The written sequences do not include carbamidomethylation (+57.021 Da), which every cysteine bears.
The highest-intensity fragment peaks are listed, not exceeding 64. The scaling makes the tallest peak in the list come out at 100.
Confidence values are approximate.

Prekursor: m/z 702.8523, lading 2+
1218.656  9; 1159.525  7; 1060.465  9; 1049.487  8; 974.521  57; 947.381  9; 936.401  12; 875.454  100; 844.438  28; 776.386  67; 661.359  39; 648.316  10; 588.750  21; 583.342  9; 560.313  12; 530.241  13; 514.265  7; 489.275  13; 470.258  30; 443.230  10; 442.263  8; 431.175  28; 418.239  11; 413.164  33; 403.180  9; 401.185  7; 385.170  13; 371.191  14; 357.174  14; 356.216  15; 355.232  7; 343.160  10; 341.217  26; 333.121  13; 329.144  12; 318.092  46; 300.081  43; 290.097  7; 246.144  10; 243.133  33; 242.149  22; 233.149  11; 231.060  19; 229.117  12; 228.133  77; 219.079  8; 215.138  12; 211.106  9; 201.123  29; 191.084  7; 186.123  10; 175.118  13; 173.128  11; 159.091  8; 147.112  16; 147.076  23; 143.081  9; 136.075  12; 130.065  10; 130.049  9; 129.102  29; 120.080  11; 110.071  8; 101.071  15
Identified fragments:
mz,ion
175.118,y1 +R
418.239,y4 +GSV
489.275,y5 +A
560.313,y6 +A
661.359,y7 +T
776.386,y8 +D
875.454,y9 +V
974.521,y10 +V
231.060,b2 +DD
318.092,b3 +S
431.175,b4 +L
530.241,b5 +V
300.081,b3-H2O
413.164,b4-H2O
290.097,a3
403.180,a4
143.081,AA internal
173.128,SL-CO internal
201.123,SL internal
What it could be:
#1 DDSLVVDTAAGSVR (high)
Chemical formula: C57H97N17O24
Error: +0.6 ppm
Matched intensity: 46%
Backbone bonds with an ion: 10 of 13

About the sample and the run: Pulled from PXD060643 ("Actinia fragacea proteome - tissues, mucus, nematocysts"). Sample from Actinia fragacea. Protease: trypsin. Analysis was carried out on Q Exactive HF.